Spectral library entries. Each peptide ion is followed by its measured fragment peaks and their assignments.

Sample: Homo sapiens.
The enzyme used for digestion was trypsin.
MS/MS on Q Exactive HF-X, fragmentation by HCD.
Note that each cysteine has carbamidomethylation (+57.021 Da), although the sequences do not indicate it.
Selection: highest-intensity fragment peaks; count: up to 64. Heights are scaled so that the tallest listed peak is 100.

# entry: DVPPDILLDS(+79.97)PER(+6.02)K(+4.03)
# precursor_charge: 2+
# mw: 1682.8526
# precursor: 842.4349
m/z	intensidad	asignación
686.397	100	y12-H3PO4++
735.386	45	y12++
1274.733	13	y11-H3PO4
607.351	11
539.358	10	y4
1372.720	10	y11
611.338	9
922.462	9
726.380	8	y12-H2O++
764.423	7
824.479	7
637.872	7	y11-H3PO4++
677.392	6
310.139	6	PPD internal
620.341	6
706.352	6	y5
833.442	5
949.574	5	y8-H3PO4
836.492	5	y7-H3PO4
1371.794	5	y12-H3PO4
669.324	5
947.532	4
723.405	4	y6-H3PO4
1047.550	4	y8
235.145	4
215.103	4	b2
695.406	4
536.311	4	PPDIL internal
423.225	3	PPDI internal
1174.415	3
1076.447	3
660.326	3
1062.660	3	y9-H3PO4
934.465	3	y7
950.523	3
614.349	3
712.321	3
921.449	3
744.369	3
793.457	3
313.259	2	y2
395.228	2
685.893	2
1469.760	2	y12
300.247	2
1177.677	2	y10-H3PO4
1160.628	2	y9
724.418	2
213.087	2	PD internal
312.155	2	b3
326.171	2	PDI internal
721.434	2
1086.576	2
263.138	2
678.384	2
946.530	2
572.305	2	y9-NH3++
881.391	2
920.442	2
268.165	2
407.234	1
821.376	1	y6
1143.605	1	y9-NH3
215.138	1
Estimated probability: 0.99

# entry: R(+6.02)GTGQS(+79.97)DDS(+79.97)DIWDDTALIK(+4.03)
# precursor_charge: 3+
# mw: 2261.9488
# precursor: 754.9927
m/z	intensidad	asignación
965.525	100	y8
779.446	59	y7
1087.378	50	b10-H3PO4
989.401	45
495.204	40
474.753	29	y8-NH3++
1102.489	26
1200.462	24	b11-H3PO4
664.417	22	y6
537.751	21
544.192	17	b10-H3PO4++
1185.359	17	b10
516.228	15
549.392	15	y5
1298.434	12	b11
690.327	12	b7-H3PO4
528.740	12
506.277	11	b5
377.308	10	y3
964.520	10
972.366	9	b9-H3PO4
264.223	9	y2
486.200	8
805.355	8	b8-H3PO4
778.439	7
1172.466	7
702.307	7
1069.372	7
586.739	6
644.786	6
1270.452	6	a11
903.334	6	b8
300.267	6
300.084	6
693.779	6	b12-H3PO4++
1078.617	6	y9
450.210	5
683.673	5
459.211	5
403.143	5
575.301	5	b6-H3PO4
705.944	5
1074.511	5
401.201	5	DTAL internal
450.697	5
705.445	5
285.088	4
321.198	4	b3
385.135	4
788.301	4	b7
674.316	4
815.389	4
589.228	4
483.766	4
971.382	4
520.238	4
448.344	4	y4
874.373	4
927.430	4
201.124	4
417.140	4	WDD internal
220.151	4	b2
947.504	4	y8-H2O
629.314	3
Estimated probability: 0.99